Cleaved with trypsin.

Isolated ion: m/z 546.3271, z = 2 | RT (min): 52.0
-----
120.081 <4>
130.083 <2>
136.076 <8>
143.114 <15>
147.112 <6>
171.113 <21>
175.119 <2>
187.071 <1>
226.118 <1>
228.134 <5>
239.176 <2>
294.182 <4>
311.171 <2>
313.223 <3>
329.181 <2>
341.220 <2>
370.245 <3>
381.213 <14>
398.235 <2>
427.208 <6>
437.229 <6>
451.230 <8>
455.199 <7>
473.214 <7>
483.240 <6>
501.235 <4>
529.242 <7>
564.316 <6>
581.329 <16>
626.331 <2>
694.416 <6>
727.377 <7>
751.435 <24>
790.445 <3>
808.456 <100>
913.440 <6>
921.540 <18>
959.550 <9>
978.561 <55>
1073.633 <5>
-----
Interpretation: LGLGGLTVSFK
Reliability: 99%
Formula: C51H86N12O14
Theoretical neutral mass: 1090.6386 Da
Precursor error: +0.9 ppm
Explained intensity: 69%
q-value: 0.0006
Neutral mass: 1090.640 Da
Order not fixed by the main ion series: T7-V8
Peak assignments:
* 147.112 = y1
* 294.182 = y2
* 381.213 = y3
* 581.329 = y5
* 694.416 = y6
* 751.435 = y7
* 808.456 = y8
* 921.540 = y9
* 978.561 = y10
* 171.113 = b2
* 341.220 = b4
* 790.445 = y8-H2O
* 313.223 = a4
* 228.134 = int. GLG
* 329.181 = int. GGLT
* 120.081 = F immonium
Apparently also in the isolation window: LSGPQAGLGEYLFER/3 at m/z 546.28, with y1 175.119, y3 451.230, y4 564.316, y5 727.377, y7 913.440